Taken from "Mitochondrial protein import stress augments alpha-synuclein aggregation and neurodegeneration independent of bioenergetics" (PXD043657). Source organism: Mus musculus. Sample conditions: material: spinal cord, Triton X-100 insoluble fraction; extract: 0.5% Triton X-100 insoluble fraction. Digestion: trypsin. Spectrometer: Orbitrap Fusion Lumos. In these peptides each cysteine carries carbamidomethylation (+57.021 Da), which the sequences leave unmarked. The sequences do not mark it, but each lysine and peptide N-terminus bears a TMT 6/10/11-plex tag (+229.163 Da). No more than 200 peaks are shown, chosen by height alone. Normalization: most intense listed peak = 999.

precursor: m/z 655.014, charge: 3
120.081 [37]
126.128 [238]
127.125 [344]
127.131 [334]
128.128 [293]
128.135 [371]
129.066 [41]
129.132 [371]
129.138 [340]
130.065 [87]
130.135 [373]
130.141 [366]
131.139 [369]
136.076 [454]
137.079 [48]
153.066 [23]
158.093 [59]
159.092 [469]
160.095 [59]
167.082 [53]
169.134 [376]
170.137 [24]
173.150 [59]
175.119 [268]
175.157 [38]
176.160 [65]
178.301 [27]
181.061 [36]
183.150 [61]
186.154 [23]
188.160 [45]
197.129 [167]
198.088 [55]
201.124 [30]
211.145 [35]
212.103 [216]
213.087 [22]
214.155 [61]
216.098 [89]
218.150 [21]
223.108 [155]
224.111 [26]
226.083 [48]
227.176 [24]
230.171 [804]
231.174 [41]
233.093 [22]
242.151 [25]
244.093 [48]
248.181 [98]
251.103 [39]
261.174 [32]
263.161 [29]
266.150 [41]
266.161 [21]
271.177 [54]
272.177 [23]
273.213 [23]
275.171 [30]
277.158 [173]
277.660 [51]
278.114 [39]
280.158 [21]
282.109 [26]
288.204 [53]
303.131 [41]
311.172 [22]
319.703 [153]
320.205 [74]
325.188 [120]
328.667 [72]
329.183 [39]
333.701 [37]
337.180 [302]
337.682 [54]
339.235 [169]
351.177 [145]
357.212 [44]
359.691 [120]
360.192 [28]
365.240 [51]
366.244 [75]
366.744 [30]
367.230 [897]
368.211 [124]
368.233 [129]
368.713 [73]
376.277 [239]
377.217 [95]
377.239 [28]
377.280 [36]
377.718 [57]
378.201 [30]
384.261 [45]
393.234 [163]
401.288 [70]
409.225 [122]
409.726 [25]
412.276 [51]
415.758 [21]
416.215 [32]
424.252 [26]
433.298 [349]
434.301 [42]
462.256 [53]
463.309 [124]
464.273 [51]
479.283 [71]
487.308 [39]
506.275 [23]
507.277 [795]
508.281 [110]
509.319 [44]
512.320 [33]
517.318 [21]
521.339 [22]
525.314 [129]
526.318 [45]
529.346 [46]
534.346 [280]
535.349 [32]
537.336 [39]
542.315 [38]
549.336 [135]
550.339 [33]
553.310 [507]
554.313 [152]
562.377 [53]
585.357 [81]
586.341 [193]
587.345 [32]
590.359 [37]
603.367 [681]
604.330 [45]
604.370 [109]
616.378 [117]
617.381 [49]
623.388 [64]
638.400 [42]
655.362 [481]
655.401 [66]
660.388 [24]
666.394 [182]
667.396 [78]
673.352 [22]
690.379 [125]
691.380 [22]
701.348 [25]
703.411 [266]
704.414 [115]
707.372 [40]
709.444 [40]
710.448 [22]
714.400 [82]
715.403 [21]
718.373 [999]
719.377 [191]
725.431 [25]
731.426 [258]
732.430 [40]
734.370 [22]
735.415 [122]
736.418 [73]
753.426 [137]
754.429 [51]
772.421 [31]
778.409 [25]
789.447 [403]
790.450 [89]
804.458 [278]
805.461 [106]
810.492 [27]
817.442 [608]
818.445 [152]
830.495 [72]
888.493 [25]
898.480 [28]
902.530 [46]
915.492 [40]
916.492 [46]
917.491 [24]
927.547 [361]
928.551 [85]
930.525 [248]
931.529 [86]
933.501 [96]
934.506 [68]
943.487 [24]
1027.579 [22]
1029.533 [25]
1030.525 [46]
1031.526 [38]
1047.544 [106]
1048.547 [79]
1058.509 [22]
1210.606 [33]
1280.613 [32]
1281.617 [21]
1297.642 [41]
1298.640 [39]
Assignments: 175.119 is y1+ +R; 288.204 is y2+ +L; 401.288 is y3+ +L; 529.346 is y4+ +Q; 616.378 is y5+ +S; 703.411 is y6+ +S; 804.458 is y7+ +T; 933.501 is y8+ +E; 1047.544 is y9+ +N; 1210.606 is y10+ +Y; 1297.642 is y11+ +S; 367.230 is b1+ +H; 553.310 is b2+ +W; 277.158 is b2++; 666.394 is b3+ +I; 333.701 is b3++; 753.426 is b4+ +S; 377.217 is b4++; 916.492 is b5+ +Y; 1030.525 is b6+ +N; 158.093 is y1-NH3+; 271.177 is y2-NH3+; 384.261 is y3-NH3+; 512.320 is y4-NH3+; 915.492 is y8-H2O+; 1029.533 is y9-H2O+; 1280.613 is y11-NH3+; 735.415 is b4-H2O+; 368.211 is b4-H2O++; 898.480 is b5-H2O+; 339.235 is a1+; 525.314 is a2+; 638.400 is a3+; 725.431 is a4+; 888.493 is a5+; 303.131 is SSQ internal; 311.172 is SQL-H2O internal; 329.183 is SQL internal; 416.215 is SSQL internal; 136.076 is Y immonium; 159.092 is W immonium; 230.171 is whole tag; 126.128 is reporter; 127.125 is reporter; 127.131 is reporter; 128.128 is reporter; 128.135 is reporter; 129.132 is reporter; 129.138 is reporter; 130.135 is reporter; 130.141 is reporter; 131.139 is reporter; 137.079 is Y immonium M+1; 160.095 is W immonium M+1; 231.174 is whole tag M+1; 277.660 is b2++ M+1; 368.233 is b1+ M+1; 368.713 is b4-H2O++ M+1; 377.718 is b4++ M+1; 526.318 is a2+ M+1; 554.313 is b2+ M+1; 617.381 is y5+ M+1; 667.396 is b3+ M+1; 704.414 is y6+ M+1; 736.418 is b4-H2O+ M+1; 754.429 is b4+ M+1; 805.461 is y7+ M+1; 917.491 is b5+ M+1; 934.506 is y8+ M+1; 1031.526 is b6+ M+1; 1048.547 is y9+ M+1; 1281.617 is y11-NH3+ M+1; 1298.640 is y11+ M+1
Top candidate: HWISYNETSSQLLR 99%
Mods: only the fixed ones; Bonds covered: 13 of 13; Organism: Mus musculus; Measured neutral mass: 1962.020 Da